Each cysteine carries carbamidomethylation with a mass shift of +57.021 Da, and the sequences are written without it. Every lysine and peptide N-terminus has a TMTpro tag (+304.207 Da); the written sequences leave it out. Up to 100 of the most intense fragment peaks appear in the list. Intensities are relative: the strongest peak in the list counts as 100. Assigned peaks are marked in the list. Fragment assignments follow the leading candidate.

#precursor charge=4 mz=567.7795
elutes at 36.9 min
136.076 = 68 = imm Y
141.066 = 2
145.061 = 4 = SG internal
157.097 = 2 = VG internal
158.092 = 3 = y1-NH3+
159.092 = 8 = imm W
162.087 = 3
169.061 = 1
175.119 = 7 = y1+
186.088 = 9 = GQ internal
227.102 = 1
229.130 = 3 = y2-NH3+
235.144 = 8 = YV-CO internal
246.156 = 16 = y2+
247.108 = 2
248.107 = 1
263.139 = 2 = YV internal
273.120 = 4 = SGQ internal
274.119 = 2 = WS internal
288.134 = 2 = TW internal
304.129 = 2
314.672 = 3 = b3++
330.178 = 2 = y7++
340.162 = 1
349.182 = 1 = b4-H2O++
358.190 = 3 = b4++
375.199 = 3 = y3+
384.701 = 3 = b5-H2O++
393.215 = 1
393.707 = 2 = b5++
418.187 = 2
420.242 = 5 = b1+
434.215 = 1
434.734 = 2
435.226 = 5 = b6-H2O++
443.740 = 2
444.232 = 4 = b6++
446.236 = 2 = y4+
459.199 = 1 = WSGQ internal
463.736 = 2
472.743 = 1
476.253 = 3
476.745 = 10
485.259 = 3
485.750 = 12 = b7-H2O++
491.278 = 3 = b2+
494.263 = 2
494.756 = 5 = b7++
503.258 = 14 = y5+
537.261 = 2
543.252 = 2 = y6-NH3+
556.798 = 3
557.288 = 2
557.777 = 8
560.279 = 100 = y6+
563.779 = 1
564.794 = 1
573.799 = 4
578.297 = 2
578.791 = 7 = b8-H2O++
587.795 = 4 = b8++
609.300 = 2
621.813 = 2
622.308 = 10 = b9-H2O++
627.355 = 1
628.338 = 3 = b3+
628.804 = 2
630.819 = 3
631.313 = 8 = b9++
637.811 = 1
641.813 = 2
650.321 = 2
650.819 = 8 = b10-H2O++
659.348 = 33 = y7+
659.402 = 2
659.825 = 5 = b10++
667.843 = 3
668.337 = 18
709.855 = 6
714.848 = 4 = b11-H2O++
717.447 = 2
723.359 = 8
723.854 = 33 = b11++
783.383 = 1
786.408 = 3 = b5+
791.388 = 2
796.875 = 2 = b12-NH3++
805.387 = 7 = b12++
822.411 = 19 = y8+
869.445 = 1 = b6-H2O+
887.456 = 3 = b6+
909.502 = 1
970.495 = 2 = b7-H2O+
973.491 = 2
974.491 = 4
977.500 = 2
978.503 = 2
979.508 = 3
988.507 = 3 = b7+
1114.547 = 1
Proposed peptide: N(+0.98)AHSATTWSGQYVGGAEAR (0.99)
Monoisotopic mass: 2267.0892 Da
Mass error: -0.1 ppm
Matched intensity: 76%
Bond coverage: 18 of 18
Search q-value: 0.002
Source protein: Streptavidin (P22629)
Location: 109-127
Taxon: Streptomyces avidinii

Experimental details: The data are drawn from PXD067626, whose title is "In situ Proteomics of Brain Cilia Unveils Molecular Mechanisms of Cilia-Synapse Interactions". The origin of the sample is Mus musculus. Sample details: extract: streptavidin-enriched biotinylated proteins; fraction: fraction 6. Protease used: trypsin. Precursors were fragmented using HCD.